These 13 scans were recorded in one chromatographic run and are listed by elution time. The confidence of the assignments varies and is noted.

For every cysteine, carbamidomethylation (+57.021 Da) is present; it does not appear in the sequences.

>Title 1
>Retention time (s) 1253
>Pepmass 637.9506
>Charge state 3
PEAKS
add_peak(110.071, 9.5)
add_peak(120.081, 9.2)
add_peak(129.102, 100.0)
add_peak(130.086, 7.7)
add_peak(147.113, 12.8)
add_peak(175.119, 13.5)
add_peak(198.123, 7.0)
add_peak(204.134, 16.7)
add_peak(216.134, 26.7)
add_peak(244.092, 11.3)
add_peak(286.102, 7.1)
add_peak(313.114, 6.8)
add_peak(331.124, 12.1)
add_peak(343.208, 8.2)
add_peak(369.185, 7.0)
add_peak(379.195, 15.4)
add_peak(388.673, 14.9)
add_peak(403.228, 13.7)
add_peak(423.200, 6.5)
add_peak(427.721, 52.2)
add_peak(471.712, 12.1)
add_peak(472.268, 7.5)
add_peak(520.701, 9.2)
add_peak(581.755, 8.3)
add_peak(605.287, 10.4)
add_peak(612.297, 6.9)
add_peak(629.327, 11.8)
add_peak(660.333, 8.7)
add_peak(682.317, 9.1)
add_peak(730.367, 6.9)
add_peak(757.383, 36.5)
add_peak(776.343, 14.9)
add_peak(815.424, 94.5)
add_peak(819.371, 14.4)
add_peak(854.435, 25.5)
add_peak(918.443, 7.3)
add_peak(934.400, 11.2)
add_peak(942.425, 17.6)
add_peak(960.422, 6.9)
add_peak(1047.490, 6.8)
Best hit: M[Oxidation]ANNTKELEDCEQANK picked at isotope +1
Match confidence: medium, 70%
Other candidates: something else, very low, 30%
Measured neutral mass: 1910.830 Da (M+1 peak)
Identified fragments:
147.113	y1 +K
682.317	y11^2
918.443	b8
1047.490	b9 +E
581.755	b10^2 +D
129.102	y1-H2O
130.086	y1-NH3

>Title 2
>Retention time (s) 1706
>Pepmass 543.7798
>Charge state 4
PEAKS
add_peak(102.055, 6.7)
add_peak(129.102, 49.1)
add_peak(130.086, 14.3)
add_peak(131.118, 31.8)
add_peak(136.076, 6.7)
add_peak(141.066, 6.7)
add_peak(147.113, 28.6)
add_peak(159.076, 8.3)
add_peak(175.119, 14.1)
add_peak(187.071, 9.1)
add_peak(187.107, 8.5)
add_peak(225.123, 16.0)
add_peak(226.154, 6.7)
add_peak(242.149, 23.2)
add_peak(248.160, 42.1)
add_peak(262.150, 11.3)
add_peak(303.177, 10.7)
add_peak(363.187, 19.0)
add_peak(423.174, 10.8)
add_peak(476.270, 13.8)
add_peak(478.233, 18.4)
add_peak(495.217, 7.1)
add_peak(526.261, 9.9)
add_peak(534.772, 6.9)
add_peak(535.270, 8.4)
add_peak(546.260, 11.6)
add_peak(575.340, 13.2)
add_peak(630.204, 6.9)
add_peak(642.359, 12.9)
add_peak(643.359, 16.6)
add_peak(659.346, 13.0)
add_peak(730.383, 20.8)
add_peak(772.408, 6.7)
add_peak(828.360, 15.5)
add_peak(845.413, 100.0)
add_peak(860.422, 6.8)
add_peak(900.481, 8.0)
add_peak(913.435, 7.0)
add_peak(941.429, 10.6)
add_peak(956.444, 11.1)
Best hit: KDKALMGHFQDGLSYSVFK picked at isotope +1
Match confidence: low, 60%
Other candidates: something else, low, 40%
Measured neutral mass: 2171.090 Da (M+1 peak)
Identified fragments:
147.113	y1 +K
730.383	y6
900.481	y8 +GL
129.102	y1-H2O
130.086	y1-NH3
136.076	immonium Y

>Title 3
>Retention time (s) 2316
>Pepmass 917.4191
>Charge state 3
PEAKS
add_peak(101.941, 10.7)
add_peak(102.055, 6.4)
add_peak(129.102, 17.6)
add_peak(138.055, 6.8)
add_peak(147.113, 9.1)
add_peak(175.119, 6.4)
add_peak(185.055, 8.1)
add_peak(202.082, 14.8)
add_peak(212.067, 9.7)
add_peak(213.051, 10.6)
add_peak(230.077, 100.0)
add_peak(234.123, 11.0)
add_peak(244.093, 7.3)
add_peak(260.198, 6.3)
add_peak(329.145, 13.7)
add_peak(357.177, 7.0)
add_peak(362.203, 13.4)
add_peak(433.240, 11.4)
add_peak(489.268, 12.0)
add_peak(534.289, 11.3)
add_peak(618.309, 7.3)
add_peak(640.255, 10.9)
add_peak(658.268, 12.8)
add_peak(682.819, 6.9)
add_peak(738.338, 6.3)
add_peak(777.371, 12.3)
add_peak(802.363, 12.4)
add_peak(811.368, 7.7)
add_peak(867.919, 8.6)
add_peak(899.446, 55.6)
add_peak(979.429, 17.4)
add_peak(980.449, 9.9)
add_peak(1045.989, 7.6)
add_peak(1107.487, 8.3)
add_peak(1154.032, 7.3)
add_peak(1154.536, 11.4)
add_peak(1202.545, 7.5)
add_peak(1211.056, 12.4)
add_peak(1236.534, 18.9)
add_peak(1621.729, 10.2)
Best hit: DNVNSENELIEQKEQSDNETAGGTK picked at isotope +1
Match confidence: high, 99%
Other candidates: none
Theoretical neutral mass: 2748.2322 Da; Measured neutral mass: 2749.235 Da (M+1 peak)
Identified fragments:
147.113	y1 +K
362.203	y4 +GGT
433.240	y5 +A
534.289	y6 +T
777.371	y8 +NE
979.429	y10 +SD
1107.487	y11 +Q
1236.534	y12 +E
682.819	y13^2 +K
1621.729	y15 +EQ
811.368	y15^2
1045.989	y19^2
1154.032	y21^2 +SE
1211.056	y22^2 +N
230.077	b2 +DN
329.145	b3 +V
129.102	y1-H2O
738.338	y14-NH3^2
802.363	y15-H2O^2
1202.545	y22-NH3^2
212.067	b2-H2O
213.051	b2-NH3
202.082	a2
244.093	int. EN
357.177	int. NEL
102.055	immonium E
1154.536	y21^2+i

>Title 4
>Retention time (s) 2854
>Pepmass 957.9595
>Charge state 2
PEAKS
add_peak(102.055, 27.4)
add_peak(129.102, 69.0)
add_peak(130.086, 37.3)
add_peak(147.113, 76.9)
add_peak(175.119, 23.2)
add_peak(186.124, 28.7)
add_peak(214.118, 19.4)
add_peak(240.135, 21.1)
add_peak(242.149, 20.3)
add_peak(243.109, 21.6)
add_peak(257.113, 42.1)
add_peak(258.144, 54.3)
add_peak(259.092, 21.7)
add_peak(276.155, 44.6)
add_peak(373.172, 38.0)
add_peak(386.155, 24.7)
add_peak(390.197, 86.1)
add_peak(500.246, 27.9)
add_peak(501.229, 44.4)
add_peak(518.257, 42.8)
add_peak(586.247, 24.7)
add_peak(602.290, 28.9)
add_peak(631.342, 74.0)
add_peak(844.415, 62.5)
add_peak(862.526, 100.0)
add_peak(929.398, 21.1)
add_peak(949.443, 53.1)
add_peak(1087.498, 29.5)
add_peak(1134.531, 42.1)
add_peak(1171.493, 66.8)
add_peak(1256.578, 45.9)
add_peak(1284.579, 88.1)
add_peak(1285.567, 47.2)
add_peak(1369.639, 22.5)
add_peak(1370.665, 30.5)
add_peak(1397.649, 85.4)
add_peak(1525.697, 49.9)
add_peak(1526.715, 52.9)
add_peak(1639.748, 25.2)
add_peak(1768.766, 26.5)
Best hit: [Formyl]-VEEEEERNQILQNEK
Match confidence: fairly high, 85%
Other candidates: something else, very low, 15%
Theoretical neutral mass: 1913.8967 Da; Mass error: +4.1 ppm; Measured neutral mass: 1913.904 Da
Identified fragments:
147.113	y1 +K
276.155	y2 +E
390.197	y3 +N
518.257	y4 +Q
631.342	y5 +L
257.113	b2 +[Formyl]-VE
386.155	b3 +E
1171.493	b9
586.247	b9^2
1284.579	b10 +I
1397.649	b11 +L
1525.697	b12 +Q
1639.748	b13 +N
129.102	y1-H2O
130.086	y1-NH3
258.144	y2-H2O
373.172	y3-NH3
500.246	y4-H2O
501.229	y4-NH3
1256.578	a10
949.443	precursor-NH3^2
242.149	int. QI
243.109	int. NQ
259.092	int. EE
102.055	immonium E

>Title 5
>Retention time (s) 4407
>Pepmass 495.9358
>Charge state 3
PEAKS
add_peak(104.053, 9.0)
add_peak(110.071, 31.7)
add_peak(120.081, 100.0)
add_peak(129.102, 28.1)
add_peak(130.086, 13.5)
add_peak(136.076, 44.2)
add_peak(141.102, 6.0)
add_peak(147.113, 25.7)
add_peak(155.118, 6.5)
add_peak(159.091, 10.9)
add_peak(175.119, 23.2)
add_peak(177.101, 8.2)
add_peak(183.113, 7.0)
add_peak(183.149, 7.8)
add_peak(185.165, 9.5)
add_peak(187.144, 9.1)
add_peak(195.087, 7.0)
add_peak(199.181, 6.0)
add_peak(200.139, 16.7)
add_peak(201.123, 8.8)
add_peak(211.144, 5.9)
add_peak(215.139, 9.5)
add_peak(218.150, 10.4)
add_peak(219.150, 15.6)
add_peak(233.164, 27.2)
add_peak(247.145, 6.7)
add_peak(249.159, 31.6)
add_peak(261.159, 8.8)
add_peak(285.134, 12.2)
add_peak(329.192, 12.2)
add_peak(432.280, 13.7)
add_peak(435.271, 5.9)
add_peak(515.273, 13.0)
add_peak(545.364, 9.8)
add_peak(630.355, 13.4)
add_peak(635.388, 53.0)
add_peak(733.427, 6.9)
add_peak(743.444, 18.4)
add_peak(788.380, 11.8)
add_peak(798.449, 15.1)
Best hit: NLGHW[Dioxidation]LGMITLAK
Match confidence: very low, 35%
Other candidates: something else, medium, 65%
Measured neutral mass: 1484.786 Da
Identified fragments:
147.113	y1 +K
218.150	y2 +A
432.280	y4 +TL
545.364	y5 +I
733.427	y7 +GM
129.102	y1-H2O
130.086	y1-NH3
201.123	y2-NH3
200.139	a2
104.053	immonium M
110.071	immonium H
159.091	immonium W

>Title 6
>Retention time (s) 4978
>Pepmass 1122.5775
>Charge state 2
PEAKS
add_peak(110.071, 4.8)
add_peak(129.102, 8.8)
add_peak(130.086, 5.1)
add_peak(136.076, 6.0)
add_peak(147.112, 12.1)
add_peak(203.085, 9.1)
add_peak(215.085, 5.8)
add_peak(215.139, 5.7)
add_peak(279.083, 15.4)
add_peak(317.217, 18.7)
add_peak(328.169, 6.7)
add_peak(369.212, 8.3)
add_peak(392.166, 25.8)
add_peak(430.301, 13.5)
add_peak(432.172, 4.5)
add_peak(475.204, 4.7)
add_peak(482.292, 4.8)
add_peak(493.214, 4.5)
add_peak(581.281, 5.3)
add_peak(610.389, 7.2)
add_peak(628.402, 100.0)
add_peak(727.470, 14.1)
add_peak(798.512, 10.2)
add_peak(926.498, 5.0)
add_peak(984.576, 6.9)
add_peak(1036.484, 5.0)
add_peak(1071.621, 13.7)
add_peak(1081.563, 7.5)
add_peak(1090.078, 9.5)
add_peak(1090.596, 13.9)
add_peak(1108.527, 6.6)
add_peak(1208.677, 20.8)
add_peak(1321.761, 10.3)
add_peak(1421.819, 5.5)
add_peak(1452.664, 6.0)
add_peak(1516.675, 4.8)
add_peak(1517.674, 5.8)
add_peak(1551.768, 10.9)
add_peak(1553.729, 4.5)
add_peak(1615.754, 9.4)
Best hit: M[Oxidation]MITSQDVLHSWAVPTLGLK picked at isotope +1
Match confidence: medium, 80%
Other candidates: MM[Oxidation]ITSQ[Deamidated]DVLHSWAVPTLGLK, very low, 5%; something else, very low, 15%
Measured neutral mass: 2243.140 Da (M+1 peak)
Identified fragments (first sequence):
147.112	y1 +K
317.217	y3 +GL
430.301	y4 +L
628.402	y6 +PT
727.470	y7 +V
798.512	y8 +A
984.576	y9 +W
1071.621	y10 +S
1208.677	y11 +H
1321.761	y12 +L
926.498	y17^2
279.083	b2 +M[Oxidation]M
392.166	b3 +I
493.214	b4 +T
1516.675	b13
1615.754	b14 +V
129.102	y1-H2O
130.086	y1-NH3
610.389	y6-H2O
215.085	b2-CH4SO
328.169	b3-CH4SO
475.204	b4-H2O
1551.768	b14-CH4SO
1090.078	precursor-CH4SO^2
215.139	int. IT
369.212	int. AVPT
432.172	int. TSQD
110.071	immonium H
1517.674	b13+i

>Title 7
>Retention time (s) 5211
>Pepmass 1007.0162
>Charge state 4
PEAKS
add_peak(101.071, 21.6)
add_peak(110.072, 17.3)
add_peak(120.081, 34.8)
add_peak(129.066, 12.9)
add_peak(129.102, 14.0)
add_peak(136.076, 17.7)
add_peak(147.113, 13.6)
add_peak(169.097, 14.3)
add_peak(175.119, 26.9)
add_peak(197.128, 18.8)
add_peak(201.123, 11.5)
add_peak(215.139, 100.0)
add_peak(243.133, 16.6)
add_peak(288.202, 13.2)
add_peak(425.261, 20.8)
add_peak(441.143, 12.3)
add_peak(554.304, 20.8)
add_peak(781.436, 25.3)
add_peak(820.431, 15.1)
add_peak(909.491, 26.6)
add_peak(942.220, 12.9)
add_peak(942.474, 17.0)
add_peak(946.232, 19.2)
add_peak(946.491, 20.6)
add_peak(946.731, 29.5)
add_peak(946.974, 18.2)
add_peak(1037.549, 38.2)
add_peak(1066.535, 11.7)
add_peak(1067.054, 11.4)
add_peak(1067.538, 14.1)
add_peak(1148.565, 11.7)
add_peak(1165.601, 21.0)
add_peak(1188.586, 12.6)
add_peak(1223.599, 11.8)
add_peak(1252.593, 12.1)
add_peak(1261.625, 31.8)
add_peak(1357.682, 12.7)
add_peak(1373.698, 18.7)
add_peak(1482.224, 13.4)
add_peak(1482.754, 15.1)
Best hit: EIPASQLSHVSESVNNSIFHQIAEQLQQQNLEHLR picked at isotope +1
Match confidence: medium, 80%
Other candidates: something else, very low, 20%
Measured neutral mass: 4024.036 Da (M+1 peak)
Identified fragments:
175.119	y1 +R
288.202	y2 +L
425.261	y3 +H
554.304	y4 +E
781.436	y6 +NL
909.491	y7 +Q
1037.549	y8 +Q
1165.601	y9 +Q
946.232	y33^4
243.133	b2 +EI
946.974	b18^2
1148.565	y9-NH3
215.139	a2
169.097	int. PA
201.123	int. LS
101.071	immonium Q
110.072	immonium H
120.081	immonium F
946.491	y33^4+i

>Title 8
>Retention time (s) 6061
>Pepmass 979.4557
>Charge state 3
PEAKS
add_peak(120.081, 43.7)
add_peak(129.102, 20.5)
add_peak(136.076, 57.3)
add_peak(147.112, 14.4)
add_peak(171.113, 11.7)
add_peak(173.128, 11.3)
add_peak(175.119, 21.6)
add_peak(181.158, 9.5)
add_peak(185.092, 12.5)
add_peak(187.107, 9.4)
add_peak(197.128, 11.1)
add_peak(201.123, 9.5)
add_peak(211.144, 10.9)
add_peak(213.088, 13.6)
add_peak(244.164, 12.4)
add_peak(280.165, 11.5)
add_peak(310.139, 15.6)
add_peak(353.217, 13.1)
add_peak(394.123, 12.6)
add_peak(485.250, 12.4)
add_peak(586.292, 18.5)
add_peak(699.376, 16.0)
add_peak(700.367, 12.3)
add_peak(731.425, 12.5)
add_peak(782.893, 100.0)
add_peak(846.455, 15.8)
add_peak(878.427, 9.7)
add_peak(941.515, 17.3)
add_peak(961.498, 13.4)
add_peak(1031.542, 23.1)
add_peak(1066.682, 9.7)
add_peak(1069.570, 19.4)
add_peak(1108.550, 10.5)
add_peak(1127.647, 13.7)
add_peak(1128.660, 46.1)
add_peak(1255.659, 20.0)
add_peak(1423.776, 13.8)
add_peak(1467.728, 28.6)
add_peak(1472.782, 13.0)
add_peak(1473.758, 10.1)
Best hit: none found
Measured neutral mass: 2935.345 Da

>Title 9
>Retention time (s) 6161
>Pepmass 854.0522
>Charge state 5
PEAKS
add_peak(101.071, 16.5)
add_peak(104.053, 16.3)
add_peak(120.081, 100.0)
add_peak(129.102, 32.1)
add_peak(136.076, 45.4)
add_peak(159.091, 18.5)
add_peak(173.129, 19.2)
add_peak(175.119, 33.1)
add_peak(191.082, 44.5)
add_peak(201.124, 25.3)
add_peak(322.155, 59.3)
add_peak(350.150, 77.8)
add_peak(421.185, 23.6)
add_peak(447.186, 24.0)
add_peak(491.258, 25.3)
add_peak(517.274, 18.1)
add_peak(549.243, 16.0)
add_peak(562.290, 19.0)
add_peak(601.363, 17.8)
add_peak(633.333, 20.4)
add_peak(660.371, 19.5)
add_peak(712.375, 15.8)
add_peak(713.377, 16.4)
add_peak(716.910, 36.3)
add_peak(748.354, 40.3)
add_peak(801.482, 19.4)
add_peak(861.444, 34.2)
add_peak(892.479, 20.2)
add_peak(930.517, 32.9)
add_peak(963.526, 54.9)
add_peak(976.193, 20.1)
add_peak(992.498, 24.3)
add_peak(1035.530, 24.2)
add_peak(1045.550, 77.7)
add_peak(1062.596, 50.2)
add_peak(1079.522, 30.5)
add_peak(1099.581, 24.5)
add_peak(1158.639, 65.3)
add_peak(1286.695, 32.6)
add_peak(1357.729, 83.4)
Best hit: KLEAGLENHITILPAQEWKPPLPAYDFLSMIDAATSQR picked at isotope +2
Match confidence: fairly high, 90%
Other candidates: none
Theoretical neutral mass: 4263.2038 Da; Measured neutral mass: 4265.225 Da (M+2 peak)
Identified fragments:
175.119	y1 +R
491.258	y4 +TSQ
562.290	y5 +A
633.333	y6 +A
748.354	y7 +D
861.444	y8 +I
1079.522	y10 +SM
660.371	b12^2
716.910	b13^2 +L
447.186	int. PAYD
101.071	immonium Q
104.053	immonium M
120.081	immonium F
136.076	immonium Y
159.091	immonium W

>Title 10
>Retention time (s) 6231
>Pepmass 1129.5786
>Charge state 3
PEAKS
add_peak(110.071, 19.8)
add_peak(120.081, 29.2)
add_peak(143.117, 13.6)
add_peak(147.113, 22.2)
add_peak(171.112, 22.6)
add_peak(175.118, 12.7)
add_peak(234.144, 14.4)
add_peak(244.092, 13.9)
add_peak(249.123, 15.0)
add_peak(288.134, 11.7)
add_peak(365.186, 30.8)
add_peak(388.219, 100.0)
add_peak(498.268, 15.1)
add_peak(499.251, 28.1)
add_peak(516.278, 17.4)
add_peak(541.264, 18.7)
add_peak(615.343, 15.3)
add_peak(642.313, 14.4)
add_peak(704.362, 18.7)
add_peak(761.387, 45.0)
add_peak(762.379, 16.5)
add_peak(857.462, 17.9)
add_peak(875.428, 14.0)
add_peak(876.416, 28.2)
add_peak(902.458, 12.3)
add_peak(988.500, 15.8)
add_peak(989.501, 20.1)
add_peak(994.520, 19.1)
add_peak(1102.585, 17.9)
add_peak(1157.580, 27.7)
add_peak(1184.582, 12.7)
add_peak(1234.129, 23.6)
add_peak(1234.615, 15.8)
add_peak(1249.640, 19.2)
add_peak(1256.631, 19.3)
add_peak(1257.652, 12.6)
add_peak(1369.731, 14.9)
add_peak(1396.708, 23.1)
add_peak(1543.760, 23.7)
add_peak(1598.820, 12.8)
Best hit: FTGSELATLVNNLN[Deamidated]DAQDIIVYHELVQPSGK
Match confidence: very low, 25%
Other candidates: FTGSELATLVNN[Deamidated]LNDAQDIIVYHELVQPSGK, very low, 25%; FTGSELATLVN[Deamidated]NLNDAQDIIVYHELVQPSGK, very low, 25%; something else, very low, 25%
The fragments leave the site open.
Measured neutral mass: 3385.714 Da
Identified fragments (first sequence):
147.113	y1 +K
388.219	y4 +PSG
516.278	y5 +Q
615.343	y6 +V
857.462	y8 +EL
994.520	y9 +H
1157.580	y10 +Y
1369.731	y12 +IV
1184.582	y21^2
1234.129	y22^2 +V
249.123	b2 +FT
498.268	y5-H2O
499.251	y5-NH3
288.134	b3-H2O
902.458	b9-H2O
1256.631	b23-H2O^2
244.092	int. QD
110.071	immonium H
120.081	immonium F

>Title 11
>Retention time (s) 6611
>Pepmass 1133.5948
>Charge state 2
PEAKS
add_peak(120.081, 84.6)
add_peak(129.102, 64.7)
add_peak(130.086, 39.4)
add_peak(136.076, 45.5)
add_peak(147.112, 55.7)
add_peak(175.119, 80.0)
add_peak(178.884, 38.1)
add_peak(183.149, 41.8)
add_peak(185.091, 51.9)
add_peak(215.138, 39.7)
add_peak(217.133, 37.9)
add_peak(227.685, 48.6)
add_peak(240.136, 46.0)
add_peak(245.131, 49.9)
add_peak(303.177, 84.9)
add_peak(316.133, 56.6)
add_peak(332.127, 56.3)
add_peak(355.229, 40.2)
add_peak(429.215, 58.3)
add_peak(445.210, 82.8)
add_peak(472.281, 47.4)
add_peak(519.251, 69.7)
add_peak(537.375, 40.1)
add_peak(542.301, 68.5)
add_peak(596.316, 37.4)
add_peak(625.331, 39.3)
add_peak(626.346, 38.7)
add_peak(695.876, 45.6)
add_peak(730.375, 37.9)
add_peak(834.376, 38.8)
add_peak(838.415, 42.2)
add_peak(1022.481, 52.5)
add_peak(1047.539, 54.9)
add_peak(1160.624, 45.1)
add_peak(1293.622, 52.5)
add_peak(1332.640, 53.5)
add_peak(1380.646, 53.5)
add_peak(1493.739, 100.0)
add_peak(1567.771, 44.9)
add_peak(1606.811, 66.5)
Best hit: TLPSM[Oxidation]LILSGLTAGMLMTDAGR picked at isotope +1
Match confidence: fairly high, 90%
Other candidates: none
Theoretical neutral mass: 2264.1578 Da; Measured neutral mass: 2265.175 Da (M+1 peak)
Identified fragments:
175.119	y1 +R
303.177	y3 +AG
519.251	y5 +TD
1022.481	y10
1293.622	y13 +GLT
1380.646	y14 +S
1493.739	y15 +L
1606.811	y16 +I
215.138	b2 +TL
332.127	int. PSM[Oxidation]
445.210	int. LPSM[Oxidation]

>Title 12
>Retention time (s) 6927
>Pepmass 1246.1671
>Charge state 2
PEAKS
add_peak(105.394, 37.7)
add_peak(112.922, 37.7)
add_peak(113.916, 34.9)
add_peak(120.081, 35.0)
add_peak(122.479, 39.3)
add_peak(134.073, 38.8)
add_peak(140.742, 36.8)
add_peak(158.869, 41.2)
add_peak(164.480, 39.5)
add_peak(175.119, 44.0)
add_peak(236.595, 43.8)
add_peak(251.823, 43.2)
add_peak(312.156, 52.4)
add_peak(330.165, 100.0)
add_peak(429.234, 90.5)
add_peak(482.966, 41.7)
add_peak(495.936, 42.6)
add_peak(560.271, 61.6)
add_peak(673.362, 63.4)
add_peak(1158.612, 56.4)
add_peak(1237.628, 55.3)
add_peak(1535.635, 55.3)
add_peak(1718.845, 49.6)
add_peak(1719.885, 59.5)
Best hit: DTLVMLVVDMSKPWTALDSLQK picked at isotope +1
Match confidence: fairly high, 85%
Other candidates: something else, very low, 15%
Theoretical neutral mass: 2489.2910 Da; Measured neutral mass: 2490.320 Da (M+1 peak)
Identified fragments:
1158.612	y10
1718.845	y15
330.165	b3 +DTL
429.234	b4 +V
560.271	b5 +M
673.362	b6 +L
312.156	b3-H2O

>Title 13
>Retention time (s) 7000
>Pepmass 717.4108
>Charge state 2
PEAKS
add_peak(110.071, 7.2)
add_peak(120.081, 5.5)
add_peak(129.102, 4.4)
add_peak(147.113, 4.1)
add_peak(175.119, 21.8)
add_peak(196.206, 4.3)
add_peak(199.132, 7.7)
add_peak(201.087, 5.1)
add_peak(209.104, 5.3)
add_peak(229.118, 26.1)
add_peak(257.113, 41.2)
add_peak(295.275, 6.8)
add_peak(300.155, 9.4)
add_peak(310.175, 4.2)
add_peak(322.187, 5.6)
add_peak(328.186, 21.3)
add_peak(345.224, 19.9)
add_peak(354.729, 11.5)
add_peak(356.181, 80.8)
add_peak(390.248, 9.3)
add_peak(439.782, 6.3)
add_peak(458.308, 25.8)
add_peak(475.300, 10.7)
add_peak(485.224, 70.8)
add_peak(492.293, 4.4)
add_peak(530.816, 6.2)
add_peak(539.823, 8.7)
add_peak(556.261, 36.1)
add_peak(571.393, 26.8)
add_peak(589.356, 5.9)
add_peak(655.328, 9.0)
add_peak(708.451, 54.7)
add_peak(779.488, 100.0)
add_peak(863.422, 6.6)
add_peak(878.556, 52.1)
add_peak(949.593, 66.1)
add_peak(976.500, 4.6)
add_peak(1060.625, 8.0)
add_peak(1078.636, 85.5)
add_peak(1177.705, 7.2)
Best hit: [Formyl]-DLVEAVAHILGIR
Match confidence: fairly high, 90%
Other candidates: none
Theoretical neutral mass: 1432.8038 Da; Mass error: +2.3 ppm; Measured neutral mass: 1432.807 Da
Identified fragments:
175.119	y1 +R
345.224	y3 +GI
458.308	y4 +L
571.393	y5 +I
708.451	y6 +H
354.729	y6^2
779.488	y7 +A
390.248	y7^2
878.556	y8 +V
439.782	y8^2
949.593	y9 +A
475.300	y9^2
1078.636	y10 +E
539.823	y10^2
1177.705	y11 +V
589.356	y11^2
257.113	b2 +[Formyl]-DL
356.181	b3 +V
485.224	b4 +E
556.261	b5 +A
655.328	b6 +V
863.422	b8 +AH
976.500	b9 +I
1060.625	y10-H2O
530.816	y10-H2O^2
229.118	a2
328.186	a3
201.087	int. EA
209.104	int. AH
300.155	int. VEA
322.187	int. AHI
110.071	immonium H

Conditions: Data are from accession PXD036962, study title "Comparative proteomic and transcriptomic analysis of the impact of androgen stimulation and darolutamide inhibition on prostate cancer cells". Material from Homo sapiens was analysed. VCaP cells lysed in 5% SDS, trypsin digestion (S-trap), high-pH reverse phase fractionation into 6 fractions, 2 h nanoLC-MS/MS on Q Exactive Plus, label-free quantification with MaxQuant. Sample conditions: strain: VCaP; material: prostate cancer cell line. Protease for the digest: trypsin. MS/MS on Q Exactive Plus, fragmentation by HCD.